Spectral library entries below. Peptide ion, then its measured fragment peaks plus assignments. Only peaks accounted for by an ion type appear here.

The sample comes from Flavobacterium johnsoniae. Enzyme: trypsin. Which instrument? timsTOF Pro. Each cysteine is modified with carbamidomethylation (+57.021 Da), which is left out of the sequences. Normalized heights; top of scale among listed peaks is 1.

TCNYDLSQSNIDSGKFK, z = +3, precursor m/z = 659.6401
1715.826 [0.79] y15
1210.620 [0.17] y11
1123.582 [0.40] y10
908.487 [0.27] y8
849.415 [0.14] y15-18(2+)
836.320 [0.44] b7-18
801.403 [0.35] y14(2+)
767.301 [1.00] b6
750.276 [0.17] b6-17
681.359 [0.39] y6
663.342 [0.13] y6-18
654.221 [0.25] b5
605.804 [0.14] y11(2+)
566.340 [0.13] y5
498.255 [0.29] y9(2+)
454.753 [0.22] y8(2+)
376.125 [0.12] b3
294.175 [0.20] y2
Assignment confidence: very high, 99%

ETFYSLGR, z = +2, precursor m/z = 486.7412
843.437 [0.04] y7
742.387 [0.76] y6
725.361 [0.04] y6-17
595.321 [1.00] y5
578.291 [0.07] y5-17
577.304 [0.05] y5-18
432.258 [0.83] y4
345.223 [0.30] y3
327.211 [0.03] y3-18
311.138 [0.03] internal-FY
283.145 [0.07] internal-FY-28
232.137 [0.04] y2
231.096 [0.05] b2
215.112 [0.03] y2-17
Assignment confidence: very high, 99%

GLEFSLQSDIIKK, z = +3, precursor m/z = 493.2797
1031.625 [0.62] y9
831.494 [0.63] y7
814.469 [0.27] y7-17
703.438 [1.00] y6
654.361 [0.50] y11(2+)
616.408 [0.22] y5
589.842 [0.66] y10(2+)
516.307 [0.63] y9(2+)
507.790 [0.24] y9-17(2+)
370.279 [0.16] y3-18
355.269 [0.18] internal-IIK
275.211 [0.12] y2
Assignment confidence: very high, 99%